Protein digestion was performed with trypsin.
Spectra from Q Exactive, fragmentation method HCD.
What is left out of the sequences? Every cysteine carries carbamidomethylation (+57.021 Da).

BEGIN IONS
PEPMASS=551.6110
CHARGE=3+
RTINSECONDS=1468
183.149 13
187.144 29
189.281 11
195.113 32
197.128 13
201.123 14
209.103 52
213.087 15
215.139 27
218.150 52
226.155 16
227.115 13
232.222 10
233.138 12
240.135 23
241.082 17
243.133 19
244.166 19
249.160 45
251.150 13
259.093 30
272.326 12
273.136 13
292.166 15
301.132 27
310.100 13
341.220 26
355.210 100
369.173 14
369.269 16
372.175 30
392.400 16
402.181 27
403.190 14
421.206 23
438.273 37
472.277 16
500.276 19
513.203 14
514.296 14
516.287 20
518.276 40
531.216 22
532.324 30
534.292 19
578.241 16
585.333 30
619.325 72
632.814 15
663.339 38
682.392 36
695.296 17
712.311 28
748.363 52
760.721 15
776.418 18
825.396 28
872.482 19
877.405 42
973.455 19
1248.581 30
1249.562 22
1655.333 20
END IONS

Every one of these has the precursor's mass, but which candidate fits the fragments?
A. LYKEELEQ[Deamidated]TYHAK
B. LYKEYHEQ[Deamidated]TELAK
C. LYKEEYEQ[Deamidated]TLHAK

Result: A, LYKEELEQ[Deamidated]TYHAK.

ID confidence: firm
Assigned peaks: 218.150 -> y2 +AK; 355.210 -> y3 +H; 518.276 -> y4 +Y; 619.325 -> y5 +T; 748.363 -> y6 +Q[Deamidated]; 877.405 -> y7 +E; 1248.581 -> y10 +EEL; 534.292 -> b4; 663.339 -> b5 +E; 776.418 -> b6 +L; 201.123 -> y2-NH3; 973.455 -> y8-NH3; 516.287 -> b4-H2O; 249.160 -> a2; 372.175 -> int EEL; 402.181 -> int TYH; 500.276 -> int KEEL